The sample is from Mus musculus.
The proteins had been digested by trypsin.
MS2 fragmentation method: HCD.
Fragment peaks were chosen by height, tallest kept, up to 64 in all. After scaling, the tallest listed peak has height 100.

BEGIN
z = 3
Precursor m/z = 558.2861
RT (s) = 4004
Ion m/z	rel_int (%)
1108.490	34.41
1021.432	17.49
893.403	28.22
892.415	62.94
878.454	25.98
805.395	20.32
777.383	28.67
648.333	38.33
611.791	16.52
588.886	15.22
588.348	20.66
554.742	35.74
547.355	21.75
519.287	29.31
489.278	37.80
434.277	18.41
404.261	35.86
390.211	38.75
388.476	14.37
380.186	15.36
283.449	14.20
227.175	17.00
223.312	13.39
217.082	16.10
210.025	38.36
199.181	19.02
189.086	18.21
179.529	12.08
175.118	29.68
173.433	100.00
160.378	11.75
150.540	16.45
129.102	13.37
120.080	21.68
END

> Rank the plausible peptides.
{"QPLLLSEDEEDTKR": "99%"}

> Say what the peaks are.
175.118 = y1+; 189.086 = SE-CO internal; 199.181 = LL-CO internal; 217.082 = SE internal; 227.175 = LL internal; 380.186 = y6-H2O++; 404.261 = y3+; 434.277 = b4-H2O+; 519.287 = y4+; 547.355 = b5-H2O+; 554.742 = y9++; 648.333 = y5+; 777.383 = y6+; 878.454 = b8-H2O+; 892.415 = y7+; 1021.432 = y8+; 1108.490 = y9+
Probably mixed in: PGHLQEGFGC(cam)VVTNR, charge 3, m/z 557.61; its peaks: 390.211 = y3+; 489.278 = y4+; 588.348 = y5+; 805.395 = y7+